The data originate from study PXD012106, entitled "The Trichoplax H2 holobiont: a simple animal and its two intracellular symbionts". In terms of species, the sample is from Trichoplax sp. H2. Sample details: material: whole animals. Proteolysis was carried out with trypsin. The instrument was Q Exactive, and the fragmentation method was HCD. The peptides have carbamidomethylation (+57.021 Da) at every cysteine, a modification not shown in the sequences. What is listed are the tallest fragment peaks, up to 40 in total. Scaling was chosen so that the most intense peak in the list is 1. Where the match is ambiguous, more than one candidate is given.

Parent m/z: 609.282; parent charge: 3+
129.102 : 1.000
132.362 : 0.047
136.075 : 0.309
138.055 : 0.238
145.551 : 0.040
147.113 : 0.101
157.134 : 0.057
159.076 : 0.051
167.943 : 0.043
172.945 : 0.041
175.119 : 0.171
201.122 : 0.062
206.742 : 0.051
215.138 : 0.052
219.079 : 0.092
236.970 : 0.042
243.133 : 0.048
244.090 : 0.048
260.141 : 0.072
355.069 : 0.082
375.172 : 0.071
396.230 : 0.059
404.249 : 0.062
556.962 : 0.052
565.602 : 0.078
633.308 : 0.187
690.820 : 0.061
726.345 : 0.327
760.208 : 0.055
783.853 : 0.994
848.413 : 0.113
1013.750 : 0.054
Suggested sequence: MKDADSEEEIREAFR (high, 90%)
Modifications: none
Share of listed intensity explained: 45%
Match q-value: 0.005
Observed mass: 1824.824 Da
Order taken from the database: S6-E9, I10-F14
Ion assignments:
175.119 → y1
396.230 → y6^2
633.308 → y10^2
690.820 → y11^2
726.345 → y12^2
783.853 → y13^2
565.602 → y14^3
260.141 → b2
375.172 → b3
215.138 → internal EI-CO
243.133 → internal EI